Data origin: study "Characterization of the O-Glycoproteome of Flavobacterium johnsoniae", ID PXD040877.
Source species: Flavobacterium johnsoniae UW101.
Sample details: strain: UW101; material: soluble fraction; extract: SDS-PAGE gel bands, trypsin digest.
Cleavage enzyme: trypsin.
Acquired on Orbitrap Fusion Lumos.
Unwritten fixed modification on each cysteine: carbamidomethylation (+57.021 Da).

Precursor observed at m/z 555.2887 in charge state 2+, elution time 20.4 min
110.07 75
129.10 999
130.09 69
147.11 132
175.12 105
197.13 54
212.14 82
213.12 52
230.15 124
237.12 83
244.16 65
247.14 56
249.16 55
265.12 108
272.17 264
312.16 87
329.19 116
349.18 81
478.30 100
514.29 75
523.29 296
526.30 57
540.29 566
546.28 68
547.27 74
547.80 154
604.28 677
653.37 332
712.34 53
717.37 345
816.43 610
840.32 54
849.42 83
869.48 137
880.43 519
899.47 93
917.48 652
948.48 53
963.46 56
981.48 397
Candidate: KTYIGAM(ox)PGR
Estimated confidence: confident
Molecular formula: C48H80N14O14S
Monoisotopic mass: 1108.5699 Da
Intensity explained: 64%
Bonds covered: 7 of 9
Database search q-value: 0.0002
Protein match: Lon protease (lon, A5FG89)
Position in protein: 430-439
Taxon: Flavobacterium johnsoniae
Precursor neutral mass: 1108.563 Da
Peak labels:
110.07 75 ?
129.10 999 ?
130.09 69 ?
147.11 132 ?
175.12 105 y1
197.13 54 ?
212.14 82 b2-H2O
213.12 52 b2-NH3
230.15 124 b2
237.12 83 ?
244.16 65 ?
247.14 56 ?
249.16 55 ?
265.12 108 ?
272.17 264 ?
312.16 87 y3-NH3
329.19 116 y3
349.18 81 ?
478.30 100 ?
514.29 75 ?
523.29 296 prec-CH4SO++
526.30 57 ?
540.29 566 y6-CH4SO
546.28 68 prec-H2O++
547.27 74 y5
547.80 154 ?
604.28 677 y6
653.37 332 y7-CH4SO
712.34 53 ?
717.37 345 y7
816.43 610 y8-CH4SO
840.32 54 ?
849.42 83 ?
869.48 137 ?
880.43 519 y8
899.47 93 ?
917.48 652 y9-CH4SO
948.48 53 ?
963.46 56 y9-H2O
981.48 397 y9